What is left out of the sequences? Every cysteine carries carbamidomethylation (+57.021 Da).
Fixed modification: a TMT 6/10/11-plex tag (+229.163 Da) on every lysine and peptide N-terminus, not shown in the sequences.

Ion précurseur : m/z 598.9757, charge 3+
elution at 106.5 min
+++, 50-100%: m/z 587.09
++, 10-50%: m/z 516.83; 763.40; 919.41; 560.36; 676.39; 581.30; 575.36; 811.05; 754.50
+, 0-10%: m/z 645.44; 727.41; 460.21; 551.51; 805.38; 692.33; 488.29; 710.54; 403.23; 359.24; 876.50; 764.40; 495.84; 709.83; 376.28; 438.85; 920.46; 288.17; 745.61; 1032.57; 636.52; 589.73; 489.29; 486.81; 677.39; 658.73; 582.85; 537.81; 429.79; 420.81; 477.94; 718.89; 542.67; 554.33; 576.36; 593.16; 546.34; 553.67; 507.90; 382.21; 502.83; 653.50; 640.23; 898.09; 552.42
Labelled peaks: y2 288.17, y3 359.24, y4 488.29, y5 575.36, y6 676.39, y7 763.40, y8 876.50, y8++ 438.85, y9++ 495.84, b4 692.33, b5 805.38, b6 919.41, b7 1032.57, b7++ 516.83, b8++ 560.36, b12++ 754.50, b13++ 811.05, b10-H2O++ 645.44, b11-H2O++ 709.83, y4 13C 489.29, y5 13C 576.36, y6 13C 677.39, y7 13C 764.40, b6 13C 920.46
Top candidate: TMDDLNLSTSEALR
Probability correct: 99%
Could also be: nothing close
Mods: only the fixed ones | Chemical formula: C71[13C]4H128N19[15N]O28S | Calculated mass: 1793.9032 Da | Error: +1.1 ppm | Intensity explained: 53% | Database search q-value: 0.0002 | Protein: Diacylglycerol kinase alpha (DGKA, P23743) | Location: 354-367 | Observed mass: 1793.905 Da

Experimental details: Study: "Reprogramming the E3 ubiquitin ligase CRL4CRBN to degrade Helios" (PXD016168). Material from Homo sapiens was analysed. Experimental condition: run type: fraction series; strain: Jurkat; material: cells; health: T-cell acute lymphoblastic leukemia cell line; time: 4 hours; tmt channels: vehicle (DMSO) x3, ALV1 1 µM, ALV2 1 µM; fraction: 7. Enzyme: trypsin. Recorded with CID fragmentation (instrument: Orbitrap Fusion Lumos). Fragment masses are of low resolution, good to about 0.5 m/z.